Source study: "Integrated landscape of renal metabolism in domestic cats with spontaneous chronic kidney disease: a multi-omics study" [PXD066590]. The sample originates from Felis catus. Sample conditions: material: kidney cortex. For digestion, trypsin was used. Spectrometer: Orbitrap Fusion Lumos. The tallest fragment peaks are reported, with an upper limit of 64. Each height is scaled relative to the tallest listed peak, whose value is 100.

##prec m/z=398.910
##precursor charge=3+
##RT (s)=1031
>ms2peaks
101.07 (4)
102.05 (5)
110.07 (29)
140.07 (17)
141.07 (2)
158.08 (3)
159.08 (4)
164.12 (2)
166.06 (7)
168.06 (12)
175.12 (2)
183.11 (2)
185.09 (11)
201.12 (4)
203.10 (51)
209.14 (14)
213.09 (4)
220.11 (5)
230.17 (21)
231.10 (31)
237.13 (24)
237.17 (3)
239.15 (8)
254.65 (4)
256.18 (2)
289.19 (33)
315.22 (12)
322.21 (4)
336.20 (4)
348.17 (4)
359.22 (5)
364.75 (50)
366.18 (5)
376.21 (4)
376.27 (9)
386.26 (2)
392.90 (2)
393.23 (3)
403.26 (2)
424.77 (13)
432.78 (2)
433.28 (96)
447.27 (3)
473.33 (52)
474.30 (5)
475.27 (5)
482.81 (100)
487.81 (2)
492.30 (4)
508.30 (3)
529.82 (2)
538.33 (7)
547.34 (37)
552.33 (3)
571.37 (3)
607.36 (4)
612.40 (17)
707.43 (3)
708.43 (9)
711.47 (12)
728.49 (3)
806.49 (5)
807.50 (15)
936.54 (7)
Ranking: {"TEVHVRPK[TMT6plex]": "99%"}
Formula: C50[13C]4H92N15[15N]O14
Share of listed intensity explained: 80%
Bond coverage: 7 of 7
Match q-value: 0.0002
Protein: Cytosol aminopeptidase (LAP3, A0ABI7ZES9)
Protein's organism: Felis catus
Neutral mass: 1193.708 Da
Order not fixed by the main ion series: none
Assignments: 102.05 is Imm-E, 110.07 is Imm-H, 203.10 is a2, 209.14 is int(VH-CO), 213.09 is b2-H2O, 230.17 is intact tag, 231.10 is b2, 237.13 is int(VH), 237.17 is y2(2+), 256.18 is int(VR), 289.19 is y5(3+), 315.22 is y3(2+), 322.21 is y6(3+), 336.20 is int(VHV), 348.17 is int(EVH-H2O), 364.75 is y4(2+), 366.18 is int(EVH), 376.27 is y1, 392.90 is precursor-H2O(3+), 393.23 is precursor-NH3(3+), 424.77 is y5-NH3(2+), 433.28 is y5(2+), 473.33 is y2, 474.30 is y6-NH3(2+), 482.81 is y6(2+), 492.30 is int(VHVR), 538.33 is y7-H2O(2+), 547.34 is y7(2+), 612.40 is y3-NH3, 711.47 is y4-NH3, 728.49 is y4